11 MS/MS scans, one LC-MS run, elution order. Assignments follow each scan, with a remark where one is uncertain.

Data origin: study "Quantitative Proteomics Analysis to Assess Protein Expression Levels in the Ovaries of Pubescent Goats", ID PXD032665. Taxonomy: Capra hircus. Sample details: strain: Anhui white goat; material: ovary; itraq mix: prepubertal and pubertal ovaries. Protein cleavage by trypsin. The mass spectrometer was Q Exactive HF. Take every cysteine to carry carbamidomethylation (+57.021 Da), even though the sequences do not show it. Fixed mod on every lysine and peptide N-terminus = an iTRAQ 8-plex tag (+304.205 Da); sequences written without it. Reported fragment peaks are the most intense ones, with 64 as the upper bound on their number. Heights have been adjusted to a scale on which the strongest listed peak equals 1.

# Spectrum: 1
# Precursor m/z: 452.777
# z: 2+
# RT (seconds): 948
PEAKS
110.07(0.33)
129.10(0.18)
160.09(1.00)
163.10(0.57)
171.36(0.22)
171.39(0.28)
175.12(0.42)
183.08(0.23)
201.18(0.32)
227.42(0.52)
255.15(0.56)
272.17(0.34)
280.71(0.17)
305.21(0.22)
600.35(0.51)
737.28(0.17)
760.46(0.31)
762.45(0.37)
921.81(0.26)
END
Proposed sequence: no peptide assigned
Observed mass: 903.539 Da

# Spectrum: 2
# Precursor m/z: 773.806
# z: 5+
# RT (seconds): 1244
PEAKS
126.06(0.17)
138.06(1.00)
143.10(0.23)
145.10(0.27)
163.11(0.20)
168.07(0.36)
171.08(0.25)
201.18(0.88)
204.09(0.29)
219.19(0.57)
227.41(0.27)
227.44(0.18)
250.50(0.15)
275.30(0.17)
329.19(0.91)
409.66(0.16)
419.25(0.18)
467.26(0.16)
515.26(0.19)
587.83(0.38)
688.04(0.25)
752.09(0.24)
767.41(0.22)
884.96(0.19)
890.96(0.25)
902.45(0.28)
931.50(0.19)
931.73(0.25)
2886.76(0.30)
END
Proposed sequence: unassigned
Observed mass: 3863.994 Da

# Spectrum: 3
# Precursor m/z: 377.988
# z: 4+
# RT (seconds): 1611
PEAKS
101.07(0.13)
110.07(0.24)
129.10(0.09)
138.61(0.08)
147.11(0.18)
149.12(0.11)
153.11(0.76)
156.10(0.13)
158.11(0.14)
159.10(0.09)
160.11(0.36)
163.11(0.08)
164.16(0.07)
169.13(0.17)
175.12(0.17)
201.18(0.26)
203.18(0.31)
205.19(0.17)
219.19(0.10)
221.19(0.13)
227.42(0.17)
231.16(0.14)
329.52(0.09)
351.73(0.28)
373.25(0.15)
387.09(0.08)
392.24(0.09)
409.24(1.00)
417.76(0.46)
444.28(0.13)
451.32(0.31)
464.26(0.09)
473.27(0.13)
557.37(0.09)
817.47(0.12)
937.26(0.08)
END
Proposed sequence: RLQDQLK [85%]
Explained intensity: 31% | Observed mass: 1507.923 Da | Order not shown by the fragments: L2-Q3
Marked peaks: 451.32 = y1; 231.16 = b1²⁺; 351.73 = b3²⁺; 817.47 = b4; 409.24 = b4²⁺; 473.27 = b5²⁺; 557.37 = b2-NH3; 101.07 = imm(Q)

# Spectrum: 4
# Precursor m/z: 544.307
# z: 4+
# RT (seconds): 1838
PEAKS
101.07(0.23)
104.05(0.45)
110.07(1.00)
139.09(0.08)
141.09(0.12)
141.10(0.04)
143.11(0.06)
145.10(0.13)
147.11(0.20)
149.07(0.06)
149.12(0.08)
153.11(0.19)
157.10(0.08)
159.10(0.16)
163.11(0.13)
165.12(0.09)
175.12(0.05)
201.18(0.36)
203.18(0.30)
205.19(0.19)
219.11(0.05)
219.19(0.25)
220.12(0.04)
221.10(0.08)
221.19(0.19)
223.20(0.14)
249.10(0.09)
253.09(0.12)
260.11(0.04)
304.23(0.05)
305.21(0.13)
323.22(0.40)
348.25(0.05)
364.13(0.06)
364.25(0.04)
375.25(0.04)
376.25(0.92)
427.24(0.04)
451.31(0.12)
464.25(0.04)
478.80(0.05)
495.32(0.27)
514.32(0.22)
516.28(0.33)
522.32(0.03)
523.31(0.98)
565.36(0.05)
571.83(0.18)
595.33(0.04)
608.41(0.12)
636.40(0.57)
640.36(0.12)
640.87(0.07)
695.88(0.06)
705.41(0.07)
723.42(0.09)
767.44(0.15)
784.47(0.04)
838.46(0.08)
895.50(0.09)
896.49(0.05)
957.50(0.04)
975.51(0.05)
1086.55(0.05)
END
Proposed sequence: no reliable match
Observed mass: 2173.199 Da

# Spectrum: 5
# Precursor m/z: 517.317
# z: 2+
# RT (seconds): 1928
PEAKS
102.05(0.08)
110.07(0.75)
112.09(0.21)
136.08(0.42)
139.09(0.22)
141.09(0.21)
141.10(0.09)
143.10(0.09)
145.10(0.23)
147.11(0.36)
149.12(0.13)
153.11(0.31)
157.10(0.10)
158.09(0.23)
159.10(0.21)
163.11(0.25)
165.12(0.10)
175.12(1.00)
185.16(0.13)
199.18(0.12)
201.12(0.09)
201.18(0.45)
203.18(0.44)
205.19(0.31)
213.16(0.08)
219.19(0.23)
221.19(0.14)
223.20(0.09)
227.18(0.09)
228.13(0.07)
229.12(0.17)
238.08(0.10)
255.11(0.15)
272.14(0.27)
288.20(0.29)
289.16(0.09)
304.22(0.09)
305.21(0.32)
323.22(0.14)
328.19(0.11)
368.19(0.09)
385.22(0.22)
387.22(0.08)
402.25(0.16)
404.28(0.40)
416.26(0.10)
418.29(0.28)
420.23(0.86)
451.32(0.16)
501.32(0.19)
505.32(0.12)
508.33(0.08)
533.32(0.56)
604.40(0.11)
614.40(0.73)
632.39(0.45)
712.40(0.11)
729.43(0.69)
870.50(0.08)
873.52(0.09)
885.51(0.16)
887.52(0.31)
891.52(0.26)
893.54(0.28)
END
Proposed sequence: DLVLGGR [65%]
Observed mass: 1032.619 Da
Marked peaks: 175.12 = y1; 289.16 = y3; 402.25 = y4; 501.32 = y5; 614.40 = y6; 420.23 = b1; 533.32 = b2; 632.39 = b3; 158.09 = y1-NH3; 272.14 = y3-NH3; 385.22 = y4-NH3; 505.32 = a2; 604.40 = a3; 228.13 = internal LGG; 112.09 = imm(R-NH3)

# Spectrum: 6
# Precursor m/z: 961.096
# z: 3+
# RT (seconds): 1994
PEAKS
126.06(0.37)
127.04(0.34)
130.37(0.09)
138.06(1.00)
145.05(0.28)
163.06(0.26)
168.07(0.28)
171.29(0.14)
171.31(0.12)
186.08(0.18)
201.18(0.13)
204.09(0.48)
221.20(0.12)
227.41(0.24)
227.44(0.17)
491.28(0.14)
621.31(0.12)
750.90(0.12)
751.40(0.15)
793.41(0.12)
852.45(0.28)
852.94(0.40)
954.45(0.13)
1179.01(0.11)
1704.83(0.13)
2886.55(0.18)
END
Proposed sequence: unidentified
Observed mass: 2880.266 Da

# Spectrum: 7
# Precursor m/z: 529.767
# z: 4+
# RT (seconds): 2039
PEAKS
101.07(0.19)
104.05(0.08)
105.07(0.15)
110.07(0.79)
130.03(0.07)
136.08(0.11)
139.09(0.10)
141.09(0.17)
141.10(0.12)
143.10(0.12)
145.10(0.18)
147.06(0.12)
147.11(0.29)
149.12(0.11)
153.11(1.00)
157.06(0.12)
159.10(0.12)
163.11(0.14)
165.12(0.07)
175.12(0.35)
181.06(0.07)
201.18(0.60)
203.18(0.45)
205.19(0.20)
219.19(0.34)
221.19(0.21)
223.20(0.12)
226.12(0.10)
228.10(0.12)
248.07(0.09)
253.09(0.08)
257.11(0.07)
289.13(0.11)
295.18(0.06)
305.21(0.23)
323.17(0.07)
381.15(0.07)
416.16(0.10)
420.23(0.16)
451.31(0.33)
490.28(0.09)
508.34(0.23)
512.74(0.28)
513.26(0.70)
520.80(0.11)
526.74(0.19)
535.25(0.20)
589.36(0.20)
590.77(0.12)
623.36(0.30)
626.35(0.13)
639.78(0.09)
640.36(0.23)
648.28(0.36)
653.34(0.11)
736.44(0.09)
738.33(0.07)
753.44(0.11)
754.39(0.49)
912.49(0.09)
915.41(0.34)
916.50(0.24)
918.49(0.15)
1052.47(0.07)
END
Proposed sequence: unassigned
Observed mass: 2115.039 Da

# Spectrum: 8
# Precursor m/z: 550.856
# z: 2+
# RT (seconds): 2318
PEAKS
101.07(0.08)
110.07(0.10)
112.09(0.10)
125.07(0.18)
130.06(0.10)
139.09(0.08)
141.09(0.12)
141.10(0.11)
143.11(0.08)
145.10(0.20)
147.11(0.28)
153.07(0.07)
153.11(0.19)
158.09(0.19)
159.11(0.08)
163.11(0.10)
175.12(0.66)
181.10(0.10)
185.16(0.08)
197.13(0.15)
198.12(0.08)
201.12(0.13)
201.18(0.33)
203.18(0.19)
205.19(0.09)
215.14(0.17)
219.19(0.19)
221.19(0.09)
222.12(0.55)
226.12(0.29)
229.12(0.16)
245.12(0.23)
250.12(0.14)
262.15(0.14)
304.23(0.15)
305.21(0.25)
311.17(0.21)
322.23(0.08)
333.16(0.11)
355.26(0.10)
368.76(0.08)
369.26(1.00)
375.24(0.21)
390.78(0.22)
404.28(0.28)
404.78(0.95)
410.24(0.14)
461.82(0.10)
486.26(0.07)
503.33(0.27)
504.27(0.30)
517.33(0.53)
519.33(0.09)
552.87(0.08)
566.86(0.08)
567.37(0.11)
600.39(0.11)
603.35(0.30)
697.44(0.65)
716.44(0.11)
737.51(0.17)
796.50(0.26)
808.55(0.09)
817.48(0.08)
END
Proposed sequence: not identified
Observed mass: 1099.697 Da

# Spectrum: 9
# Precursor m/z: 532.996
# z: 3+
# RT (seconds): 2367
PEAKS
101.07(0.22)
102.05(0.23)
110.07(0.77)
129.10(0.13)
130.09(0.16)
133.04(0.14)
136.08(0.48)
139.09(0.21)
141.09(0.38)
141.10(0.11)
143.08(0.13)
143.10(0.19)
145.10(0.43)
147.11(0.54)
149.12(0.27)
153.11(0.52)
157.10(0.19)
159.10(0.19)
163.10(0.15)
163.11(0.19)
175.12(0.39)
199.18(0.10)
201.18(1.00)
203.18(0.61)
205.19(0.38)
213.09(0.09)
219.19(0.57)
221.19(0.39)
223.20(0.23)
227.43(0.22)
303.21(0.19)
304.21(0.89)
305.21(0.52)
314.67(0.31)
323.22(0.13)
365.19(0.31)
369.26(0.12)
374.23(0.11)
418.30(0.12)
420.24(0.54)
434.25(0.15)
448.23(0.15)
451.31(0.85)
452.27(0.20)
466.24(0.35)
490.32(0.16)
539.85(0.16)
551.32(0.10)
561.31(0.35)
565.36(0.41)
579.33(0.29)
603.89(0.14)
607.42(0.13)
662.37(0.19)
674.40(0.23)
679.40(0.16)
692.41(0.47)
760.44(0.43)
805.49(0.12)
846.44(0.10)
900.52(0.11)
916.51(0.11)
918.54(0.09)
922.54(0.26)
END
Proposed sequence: unassigned
Observed mass: 1595.966 Da

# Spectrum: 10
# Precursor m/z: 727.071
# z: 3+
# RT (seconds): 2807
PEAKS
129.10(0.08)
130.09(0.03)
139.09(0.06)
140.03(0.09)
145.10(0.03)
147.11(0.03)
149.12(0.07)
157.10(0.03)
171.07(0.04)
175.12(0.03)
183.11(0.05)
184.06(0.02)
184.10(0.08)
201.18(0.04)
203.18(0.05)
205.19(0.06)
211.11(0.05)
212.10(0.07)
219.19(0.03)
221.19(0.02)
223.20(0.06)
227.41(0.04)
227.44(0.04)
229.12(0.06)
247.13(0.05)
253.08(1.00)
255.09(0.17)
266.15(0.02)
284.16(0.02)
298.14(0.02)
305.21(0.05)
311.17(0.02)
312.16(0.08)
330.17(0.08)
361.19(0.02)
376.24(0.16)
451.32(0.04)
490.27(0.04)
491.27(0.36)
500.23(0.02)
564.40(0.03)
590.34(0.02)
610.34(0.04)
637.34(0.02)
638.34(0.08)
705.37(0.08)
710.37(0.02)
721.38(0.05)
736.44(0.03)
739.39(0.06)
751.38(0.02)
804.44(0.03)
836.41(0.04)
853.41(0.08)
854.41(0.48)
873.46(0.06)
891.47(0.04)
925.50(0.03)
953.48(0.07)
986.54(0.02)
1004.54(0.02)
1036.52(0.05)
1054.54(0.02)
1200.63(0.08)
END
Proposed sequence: GEVDVSLPNVEGDLK [90%]
Explained intensity: 15% | Observed mass: 2178.191 Da | Order not shown by the fragments: G1-E2, P8-E11, G12-D13
Marked peaks: 451.32 = y1; 564.40 = y2; 736.44 = y4; 491.27 = b2; 590.34 = b3; 705.37 = b4; 804.44 = b5; 891.47 = b6; 1004.54 = b7; 873.46 = b6-H2O; 986.54 = b7-H2O

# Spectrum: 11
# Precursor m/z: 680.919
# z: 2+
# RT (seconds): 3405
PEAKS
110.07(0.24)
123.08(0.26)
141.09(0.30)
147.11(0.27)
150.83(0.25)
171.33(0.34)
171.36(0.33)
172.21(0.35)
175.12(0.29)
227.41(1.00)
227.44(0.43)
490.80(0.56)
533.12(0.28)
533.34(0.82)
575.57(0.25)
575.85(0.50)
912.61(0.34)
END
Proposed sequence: no confident match
Observed mass: 1359.823 Da